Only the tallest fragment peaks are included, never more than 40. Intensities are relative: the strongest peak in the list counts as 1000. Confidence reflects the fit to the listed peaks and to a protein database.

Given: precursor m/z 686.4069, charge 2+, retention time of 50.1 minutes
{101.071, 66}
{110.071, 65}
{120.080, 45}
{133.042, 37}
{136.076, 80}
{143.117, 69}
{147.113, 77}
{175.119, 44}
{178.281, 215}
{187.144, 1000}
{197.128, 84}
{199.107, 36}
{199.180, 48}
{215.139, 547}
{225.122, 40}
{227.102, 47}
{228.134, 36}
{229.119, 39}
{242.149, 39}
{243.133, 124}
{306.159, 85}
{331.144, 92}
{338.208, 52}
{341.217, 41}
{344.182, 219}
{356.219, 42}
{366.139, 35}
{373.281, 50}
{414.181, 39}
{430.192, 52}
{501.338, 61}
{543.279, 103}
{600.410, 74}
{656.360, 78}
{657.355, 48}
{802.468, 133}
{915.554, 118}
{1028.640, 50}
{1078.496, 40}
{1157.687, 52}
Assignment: TIEILSDVQLIK (confidence 0.99)
Elemental formula: C62H110N14O20
Calculated monoisotopic mass: 1370.8021 Da
Mass error: -2.1 ppm
Intensity explained: 70%
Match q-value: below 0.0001
Cleavage: one end was not made by the enzyme
Interpreted peaks: 101.07 is imm Q, 147.11 is y_1, 187.14 is a_2, 197.13 is b_2-H2O, 215.14 is b_2, 225.12 is int. IE-H2O, 228.13 is int. VQ, 242.15 is int. QL, 243.13 is int. IE, 338.21 is int. IEI-H2O, 341.22 is int. VQL, 344.18 is b_3, 356.22 is int. IEI, 373.28 is y_3, 430.19 is int. SDVQ, 501.34 is y_4, 600.41 is y_5, 802.47 is y_7, 915.55 is y_8, 1028.64 is y_9, 1157.69 is y_10

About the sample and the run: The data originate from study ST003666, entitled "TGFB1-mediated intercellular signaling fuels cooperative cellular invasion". Sample: Homo sapiens. The study asks how leader and follower cell subpopulations, isolated from a collectively invading cancer cell population by image-guided selection (SaGA), communicate during cooperative invasion. Conditioned media from the two subpopulations were compared by label-free proteomics to define differences in their secreted proteins. Experimental condition: material: conditioned medium; strain: follower subpopulation. Proteins were proteolysed with trypsin. For these measurements the instrument was Thermo Orbitrap Fusion Lumos Tribrid and fragmentation was done by HCD.